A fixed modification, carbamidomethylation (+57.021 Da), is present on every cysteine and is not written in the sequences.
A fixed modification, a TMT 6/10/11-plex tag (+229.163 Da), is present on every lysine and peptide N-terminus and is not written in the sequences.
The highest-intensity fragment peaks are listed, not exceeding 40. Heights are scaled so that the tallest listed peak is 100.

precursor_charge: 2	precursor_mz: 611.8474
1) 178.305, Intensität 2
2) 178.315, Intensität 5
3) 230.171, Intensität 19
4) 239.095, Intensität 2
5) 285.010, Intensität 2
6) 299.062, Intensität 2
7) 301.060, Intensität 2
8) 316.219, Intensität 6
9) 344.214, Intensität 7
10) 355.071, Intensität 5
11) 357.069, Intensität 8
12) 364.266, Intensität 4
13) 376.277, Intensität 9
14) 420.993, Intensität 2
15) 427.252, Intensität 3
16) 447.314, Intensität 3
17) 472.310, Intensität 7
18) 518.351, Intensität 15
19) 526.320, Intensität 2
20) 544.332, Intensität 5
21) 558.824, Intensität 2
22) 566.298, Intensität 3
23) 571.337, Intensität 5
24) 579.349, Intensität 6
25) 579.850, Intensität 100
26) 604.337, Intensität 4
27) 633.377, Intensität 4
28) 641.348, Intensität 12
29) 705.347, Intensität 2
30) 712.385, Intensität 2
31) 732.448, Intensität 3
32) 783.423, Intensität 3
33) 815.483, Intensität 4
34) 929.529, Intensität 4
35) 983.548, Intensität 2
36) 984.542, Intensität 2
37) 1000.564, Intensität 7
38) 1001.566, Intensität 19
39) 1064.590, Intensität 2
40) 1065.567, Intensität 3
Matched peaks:
ion	m/z
whole tag	230.171
a1	316.219
b1	344.214
y1	376.277
b2-CH4SO	427.252
y2	447.314
y3	518.351
b3-CH4SO	526.320
parent-CH4SO^2	579.850
y4	633.377
b4-CH4SO	641.348
b4	705.347
b5-CH4SO	712.385
y5	732.448
b6-CH4SO	783.423
y6-CH4SO	815.483
Top candidate: NM(ox)VDAAK [99%]
Modified residues: oxidation on M2
Molecular formula: C46[13C]8H93N11[15N]2O16S
Theoretical neutral mass: 1221.6793 Da
Precursor mass error: +0.8 ppm
Order not shown by the fragments: none

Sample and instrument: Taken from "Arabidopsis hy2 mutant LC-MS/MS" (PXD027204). The sample was sourced from Arabidopsis thaliana. Proteins were digested with trypsin. Instrument: Orbitrap Fusion Lumos, HCD.